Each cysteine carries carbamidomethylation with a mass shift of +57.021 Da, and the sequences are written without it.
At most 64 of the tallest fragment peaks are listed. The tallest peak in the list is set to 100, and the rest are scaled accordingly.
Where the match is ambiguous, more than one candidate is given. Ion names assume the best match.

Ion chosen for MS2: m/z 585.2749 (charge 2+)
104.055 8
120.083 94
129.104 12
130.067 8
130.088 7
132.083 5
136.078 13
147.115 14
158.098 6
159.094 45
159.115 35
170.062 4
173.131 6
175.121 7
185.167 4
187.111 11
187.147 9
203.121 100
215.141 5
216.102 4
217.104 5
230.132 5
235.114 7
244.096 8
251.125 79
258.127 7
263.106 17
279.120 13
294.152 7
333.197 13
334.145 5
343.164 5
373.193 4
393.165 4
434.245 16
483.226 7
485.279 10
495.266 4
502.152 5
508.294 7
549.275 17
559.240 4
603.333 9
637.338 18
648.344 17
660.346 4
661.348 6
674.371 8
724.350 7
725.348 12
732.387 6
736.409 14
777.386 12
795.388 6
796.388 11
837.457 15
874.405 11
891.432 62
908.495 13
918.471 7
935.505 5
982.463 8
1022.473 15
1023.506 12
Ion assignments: 147.115 (y(1) +K), 333.197 (y(2) +W), 434.245 (y(3) +T), 549.275 (y(4) +D), 648.344 (y(5) +V), 777.386 (y(6) +E), 891.432 (y(7) +N), 1022.473 (y(8) +M), 279.120 (b(2) +FM), 393.165 (b(3) +N), 129.104 (y(1)-H2O), 130.088 (y(1)-NH3), 874.405 (y(7)-NH3), 251.125 (a(2)), 216.102 (int(NE-CO)), 244.096 (int(NE)), 343.164 (int(NEV)), 104.055 (immonium M), 120.083 (immonium F), 159.094 (immonium W)
Leading candidate: FMNEVDTWK (near certain, 99%)
Formula: C53H76N12O16S | Monoisotopic mass: 1168.5223 Da | Precursor mass error: +11.1 ppm | Measured neutral mass: 1168.535 Da | Order not shown by the fragments: none
Further peaks fit a co-eluting peptide: FDATVEVAYR, charge 2, m/z 585.80; its peaks: 175.121 (y(1)), 263.106 (b(2)), 334.145 (b(3)), 508.294 (y(4)), 637.338 (y(5)), 736.409 (y(6)), 837.457 (y(7)), 908.495 (y(8))

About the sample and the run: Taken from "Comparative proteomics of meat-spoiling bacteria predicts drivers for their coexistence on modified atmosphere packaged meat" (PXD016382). Sample conditions: material: bacterial cells; medium: meat simulation medium; time: exponential growth phase. Proteins were subjected to digestion with trypsin. Instrument: Q Exactive HF-X (fragmentation by HCD).